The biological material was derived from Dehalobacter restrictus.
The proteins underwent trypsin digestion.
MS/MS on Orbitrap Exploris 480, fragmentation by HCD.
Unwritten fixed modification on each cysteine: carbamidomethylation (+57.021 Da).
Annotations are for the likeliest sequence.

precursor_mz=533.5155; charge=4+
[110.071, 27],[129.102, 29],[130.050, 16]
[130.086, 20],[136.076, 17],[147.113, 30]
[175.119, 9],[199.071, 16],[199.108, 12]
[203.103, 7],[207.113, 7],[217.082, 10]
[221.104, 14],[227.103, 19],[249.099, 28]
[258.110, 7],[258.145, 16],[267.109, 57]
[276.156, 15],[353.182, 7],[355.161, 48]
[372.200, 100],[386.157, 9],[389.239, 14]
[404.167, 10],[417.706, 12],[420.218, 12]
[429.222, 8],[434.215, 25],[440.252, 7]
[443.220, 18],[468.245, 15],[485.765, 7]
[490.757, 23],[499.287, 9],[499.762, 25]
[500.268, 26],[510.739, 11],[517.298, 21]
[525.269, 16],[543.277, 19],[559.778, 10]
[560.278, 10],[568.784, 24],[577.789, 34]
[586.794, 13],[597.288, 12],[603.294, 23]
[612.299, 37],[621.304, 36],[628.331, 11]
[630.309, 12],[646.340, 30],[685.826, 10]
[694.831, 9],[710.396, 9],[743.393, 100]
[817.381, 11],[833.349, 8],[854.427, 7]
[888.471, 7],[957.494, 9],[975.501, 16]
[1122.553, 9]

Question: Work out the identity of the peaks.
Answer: 147.113 y(1); 276.156 y(2); 389.239 y(3); 517.298 y(4); 646.340 y(5); 743.393 y(6); 372.200 y(6)++; 267.109 b(2); 404.167 b(3); 443.220 b(7)++; 499.762 b(8)++; 543.277 b(9)++; 586.794 b(10)++; 630.309 b(11)++; 694.831 b(12)++; 129.102 y(1)-H2O; 130.086 y(1)-NH3; 258.145 y(2)-H2O; 499.287 y(4)-H2O; 500.268 y(4)-NH3; 628.331 y(5)-H2O; 854.427 y(7)-H2O; 249.099 b(2)-H2O; 386.157 b(3)-H2O; 434.215 b(7)-H2O++; 490.757 b(8)-H2O++; 577.789 b(10)-H2O++; 621.304 b(11)-H2O++; 685.826 b(12)-H2O++; 199.071 internal SE-H2O; 199.108 internal EP-CO; 217.082 internal SE; 227.103 internal EP; 258.110 internal EQ; 355.161 internal PEQ; 468.245 internal PEQI; 597.288 internal PEQIE; 110.071 imm. H

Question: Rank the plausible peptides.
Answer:
* EHHDRPLLSSSEPEQIEK | 99%